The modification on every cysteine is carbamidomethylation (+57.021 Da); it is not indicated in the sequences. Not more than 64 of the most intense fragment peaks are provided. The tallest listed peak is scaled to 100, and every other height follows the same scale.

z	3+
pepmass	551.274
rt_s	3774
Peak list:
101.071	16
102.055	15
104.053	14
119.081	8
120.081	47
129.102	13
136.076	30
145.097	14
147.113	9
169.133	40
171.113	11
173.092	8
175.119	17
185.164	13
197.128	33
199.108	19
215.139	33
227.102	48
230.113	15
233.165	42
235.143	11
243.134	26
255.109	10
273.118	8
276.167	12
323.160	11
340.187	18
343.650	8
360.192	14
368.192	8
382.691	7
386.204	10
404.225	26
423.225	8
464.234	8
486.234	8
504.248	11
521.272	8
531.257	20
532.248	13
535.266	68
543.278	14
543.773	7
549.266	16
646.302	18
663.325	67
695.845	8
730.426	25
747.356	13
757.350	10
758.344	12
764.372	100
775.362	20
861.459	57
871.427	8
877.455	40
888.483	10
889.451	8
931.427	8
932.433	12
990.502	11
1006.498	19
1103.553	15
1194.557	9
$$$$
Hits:
#1 LGNTYPEITQMQTR | near certain
PTMs: none
Formula: C70H114N20O24S
Matched intensity: 64%
Bond coverage: 11 of 13
Neutral mass: 1650.800 Da
Order not shown by the fragments: L1-G2, N3-T4
Ions assigned: 175.119 -> y(1); 276.167 -> y(2); 404.225 -> y(3); 535.266 -> y(4); 663.325 -> y(5); 764.372 -> y(6); 382.691 -> y(6)^2+; 877.455 -> y(7); 1006.498 -> y(8); 1103.553 -> y(9); 171.113 -> b(2); 386.204 -> b(4); 549.266 -> b(5); 775.362 -> b(7); 646.302 -> y(5)-NH3; 323.160 -> y(5)-H2O^2+; 543.278 -> y(9)-H2O^2+; 368.192 -> b(4)-H2O; 531.257 -> b(5)-H2O; 757.350 -> b(7)-H2O; 871.427 -> b(8)-NH3; 521.272 -> a(5); 197.128 -> int(IT-H2O); 199.108 -> int(PE-CO); 215.139 -> int(IT); 227.102 -> int(PE); 230.113 -> int(TQ); 243.134 -> int(EI); 255.109 -> int(GNT-H2O); 273.118 -> int(GNT); 340.187 -> int(PEI); 101.071 -> imm(Q); 102.055 -> imm(E); 104.053 -> imm(M); 136.076 -> imm(Y)

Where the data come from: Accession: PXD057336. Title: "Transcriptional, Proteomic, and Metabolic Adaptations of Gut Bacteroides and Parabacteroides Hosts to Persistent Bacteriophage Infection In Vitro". The protein sample was treated with trypsin for digestion. Precursors were fragmented using HCD; instrument: Orbitrap Exploris 480.